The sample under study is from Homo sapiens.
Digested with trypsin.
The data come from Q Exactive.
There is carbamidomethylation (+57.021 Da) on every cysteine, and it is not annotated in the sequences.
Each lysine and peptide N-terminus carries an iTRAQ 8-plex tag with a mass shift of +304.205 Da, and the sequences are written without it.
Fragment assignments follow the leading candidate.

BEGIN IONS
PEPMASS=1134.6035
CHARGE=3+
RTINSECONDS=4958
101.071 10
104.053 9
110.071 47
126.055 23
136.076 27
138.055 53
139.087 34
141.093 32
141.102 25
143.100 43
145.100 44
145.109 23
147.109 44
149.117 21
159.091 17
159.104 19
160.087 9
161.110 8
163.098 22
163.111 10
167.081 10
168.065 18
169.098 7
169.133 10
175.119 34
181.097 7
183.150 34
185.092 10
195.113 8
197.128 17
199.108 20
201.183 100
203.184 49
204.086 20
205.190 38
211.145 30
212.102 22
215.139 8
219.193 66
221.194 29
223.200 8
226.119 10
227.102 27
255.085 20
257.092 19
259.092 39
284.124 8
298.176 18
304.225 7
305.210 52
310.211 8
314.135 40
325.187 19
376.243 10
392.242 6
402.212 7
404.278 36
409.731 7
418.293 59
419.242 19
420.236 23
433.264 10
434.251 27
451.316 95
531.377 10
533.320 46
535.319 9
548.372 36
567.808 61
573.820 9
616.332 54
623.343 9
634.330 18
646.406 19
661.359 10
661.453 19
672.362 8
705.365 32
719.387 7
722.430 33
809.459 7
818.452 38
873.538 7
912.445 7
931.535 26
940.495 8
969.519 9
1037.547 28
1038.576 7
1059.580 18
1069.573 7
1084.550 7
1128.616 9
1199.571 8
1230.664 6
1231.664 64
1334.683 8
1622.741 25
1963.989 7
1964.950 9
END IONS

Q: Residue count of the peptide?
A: 27 residues.

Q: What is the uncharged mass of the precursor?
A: With 1.00728 as the proton mass, (m/z − 1.00728) × 3 = 3400.789 Da.

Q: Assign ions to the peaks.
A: y1 at 451.316; y4 at 722.430; y5 at 809.459; y6 at 940.495; y7 at 1037.547; y8^2 at 567.808; y9 at 1231.664; y9^2 at 616.332; b1 at 434.251; b3 at 634.330; b4 at 705.365; b5 at 818.452; b6 at 931.535; b7 at 1059.580; b10 at 1334.683; y16-NH3^2 at 969.519; precursor-H2O^3 at 1128.616; int(SPI) at 298.176; int(PIV) at 310.211; int(PES) at 314.135; immonium Q at 101.071; immonium M at 104.053; cleaved tag at 305.210

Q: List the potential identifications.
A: EAEALLQSMGLTPESPIVPPPMSPSSK (high)

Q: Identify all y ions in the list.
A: y1, y4, y5, y6, y7, y8 and y9.